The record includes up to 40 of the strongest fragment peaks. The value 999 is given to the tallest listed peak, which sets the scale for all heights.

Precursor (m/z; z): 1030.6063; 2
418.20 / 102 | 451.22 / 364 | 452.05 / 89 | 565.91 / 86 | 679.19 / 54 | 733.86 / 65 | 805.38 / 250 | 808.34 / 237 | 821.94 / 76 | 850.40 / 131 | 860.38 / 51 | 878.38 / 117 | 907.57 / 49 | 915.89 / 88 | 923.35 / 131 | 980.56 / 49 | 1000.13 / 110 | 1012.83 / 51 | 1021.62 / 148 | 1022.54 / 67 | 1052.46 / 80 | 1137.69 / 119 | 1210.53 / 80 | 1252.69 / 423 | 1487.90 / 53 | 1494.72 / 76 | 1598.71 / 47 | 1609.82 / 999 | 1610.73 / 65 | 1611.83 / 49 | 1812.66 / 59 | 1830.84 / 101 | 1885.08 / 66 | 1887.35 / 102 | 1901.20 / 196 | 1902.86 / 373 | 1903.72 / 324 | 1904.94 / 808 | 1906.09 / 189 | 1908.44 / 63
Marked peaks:
418.20  b1
451.22  y1
452.05  y1 iso1
679.19  y3
805.38  b9^2
808.34  y4
821.94  y9^2
850.40  b2
907.57  b3
923.35  y5
980.56  a4
1021.62  parent-18^2
1052.46  y6
1137.69  b5
1210.53  y8
1252.69  b6
1494.72  b8
1609.82  b9
1610.73  b9 iso1
Candidate peptides:
1) [TMTpro]-LK[TMTpro]GTEDELDK[TMTpro] - 98%
Molecular formula: C72[13C]21H157N15[15N]6O29 | Calculated mass: 2059.1983 Da | Precursor mass error: -0.1 ppm | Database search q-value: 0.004 | Measured neutral mass: 2059.198 Da

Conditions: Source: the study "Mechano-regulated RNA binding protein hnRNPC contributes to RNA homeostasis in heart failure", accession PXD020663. The biological material was derived from Homo sapiens. Cleaved with trypsin. Mass spectrometer: Orbitrap Fusion Lumos. Fragmentation method: CID. Fragment masses are of low resolution, good to about 0.5 m/z.